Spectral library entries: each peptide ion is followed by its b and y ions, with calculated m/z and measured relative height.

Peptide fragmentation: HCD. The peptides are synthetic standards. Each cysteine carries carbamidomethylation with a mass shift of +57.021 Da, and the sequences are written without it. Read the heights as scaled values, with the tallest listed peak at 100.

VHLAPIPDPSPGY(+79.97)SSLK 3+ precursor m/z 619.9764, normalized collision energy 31
147.113 <7.0%> y1
237.135 <26.0%> b2
259.658 <2.0%> b5++
260.197 <2.0%> y2
350.219 <34.0%> b3
416.186 <91.0%> y7++
421.256 <55.0%> b4
434.261 <3.0%> y4
459.702 <4.0%> y8++
470.766 <4.0%> b9++
508.228 <39.0%> y9++
518.309 <14.0%> b5
565.742 <2.0%> y10++
614.268 <14.0%> y11++
631.393 <59.0%> b6
677.291 <4.0%> y5
734.312 <15.0%> y6
831.365 <100.0%> y7
843.472 <35.0%> b8
918.397 <15.0%> y8
1015.450 <26.0%> y9
1027.557 <7.0%> b10
1130.477 <3.0%> y10
1227.529 <2.0%> y11

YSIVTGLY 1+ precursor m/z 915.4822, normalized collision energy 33
182.081 <27.6%> y1
251.103 <100.0%> b2
295.165 <48.3%> y2
352.187 <10.3%> y3
364.187 <96.5%> b3
453.234 <27.6%> y4
463.255 <31.0%> b4
552.303 <10.3%> y5
564.303 <13.8%> b5
621.324 <34.5%> b6
734.408 <6.9%> b7

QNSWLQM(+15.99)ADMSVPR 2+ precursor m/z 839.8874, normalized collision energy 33
175.119 <32.0%> y1
243.109 <32.0%> b2
272.172 <100.0%> y2
330.141 <28.0%> b3
371.240 <11.0%> y3
458.272 <25.0%> y4
589.313 <62.0%> y5
704.340 <22.0%> y6
775.377 <39.0%> y7
922.412 <28.0%> y8
1050.471 <36.0%> y9
1163.555 <24.0%> y10
1349.634 <9.0%> y11

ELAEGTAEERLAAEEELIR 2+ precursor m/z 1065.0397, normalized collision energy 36
175.119 <90.0%> y1
243.134 <33.0%> b2
288.203 <10.0%> y2
314.171 <19.0%> b3
401.287 <38.0%> y3
443.214 <5.0%> b4
530.330 <38.0%> y4
600.341 <41.0%> y10++
601.283 <2.0%> b6
659.372 <36.0%> y5
664.862 <72.0%> y11++
729.383 <4.0%> y12++
735.857 <6.0%> b14++
764.902 <11.0%> y13++
788.415 <14.0%> y6
800.378 <2.0%> b15++
815.426 <5.0%> y14++
843.936 <100.0%> y15++
859.452 <25.0%> y7
908.458 <7.0%> y16++
930.489 <39.0%> y8
943.976 <9.0%> y17++
1000.518 <46.0%> y18++
1043.573 <50.0%> y9
1086.506 <12.0%> b10
1199.590 <4.0%> b11
1270.627 <8.0%> b12
1341.664 <7.0%> b13
1470.707 <13.0%> b14
1599.750 <13.0%> b15
1728.792 <13.0%> b16
1841.876 <2.0%> b17
1954.960 <5.0%> b18

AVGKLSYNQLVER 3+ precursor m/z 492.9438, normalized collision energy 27
171.113 <29.0%> b2
175.119 <10.0%> y1
202.119 <2.0%> y3++
258.661 <2.0%> y4++
304.162 <17.0%> y2
322.690 <1.0%> y5++
403.230 <68.0%> y3
417.229 <4.0%> b8++
469.313 <2.0%> b5
481.259 <9.0%> b9++
516.314 <50.0%> y4
537.801 <1.0%> b10++
556.345 <4.0%> b6
561.301 <1.0%> y9++
625.349 <3.0%> y10++
644.373 <19.0%> y5
653.859 <100.0%> y11++
703.394 <9.0%> y12++
719.409 <9.0%> b7
758.416 <8.0%> y6
833.452 <8.0%> b8
921.479 <4.0%> y7
961.510 <8.0%> b9
1008.511 <12.0%> y8
1121.595 <9.0%> y9

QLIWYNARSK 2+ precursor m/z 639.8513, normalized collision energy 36
147.113 <8.0%> y1
234.145 <3.0%> y2
242.150 <39.0%> b2
355.234 <20.0%> b3
390.246 <4.0%> y3
461.283 <9.0%> y4
462.738 <9.0%> y7++
519.280 <3.0%> y8++
523.283 <5.0%> b8++
566.799 <5.0%> b9++
575.326 <33.0%> y5
738.389 <65.0%> y6
924.469 <100.0%> y7
1037.553 <58.0%> y8
1150.637 <4.0%> y9

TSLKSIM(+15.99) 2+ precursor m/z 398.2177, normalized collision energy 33
166.053 <100.0%> y1
189.087 <35.0%> b2
279.137 <25.0%> y2
302.171 <19.0%> b3
315.695 <15.0%> b6++
366.169 <19.0%> y3
430.266 <28.0%> b4
494.264 <53.0%> y4
517.298 <8.0%> b5
607.348 <48.0%> y5
630.382 <16.0%> b6
694.380 <29.0%> y6

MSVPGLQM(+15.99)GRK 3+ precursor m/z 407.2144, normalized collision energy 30
147.113 <3.0%> y1
219.080 <11.0%> b2
360.235 <3.0%> y3
374.710 <3.0%> y6++
403.221 <7.0%> y7++
451.747 <100.0%> y8++
501.282 <5.0%> y9++
507.271 <5.0%> y4
544.798 <1.0%> y10++
585.307 <2.0%> b6
635.329 <7.0%> y5
748.413 <3.0%> y6
805.435 <9.0%> y7
902.488 <10.0%> y8

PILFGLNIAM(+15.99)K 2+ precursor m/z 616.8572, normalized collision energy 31
147.113 <7.0%> y1
211.144 <100.0%> b2
294.148 <11.0%> y2
324.228 <41.0%> b3
365.185 <15.0%> y3
455.247 <2.0%> y8++
471.297 <7.0%> b4
478.269 <6.0%> y4
511.789 <2.0%> y9++
528.318 <9.0%> b5
592.312 <12.0%> y5
641.402 <5.0%> b6
705.396 <7.0%> y6
755.445 <4.0%> b7
762.418 <44.0%> y7
868.529 <2.0%> b8
909.486 <61.0%> y8
939.566 <2.0%> b9
1022.570 <67.0%> y9
1135.654 <8.0%> y10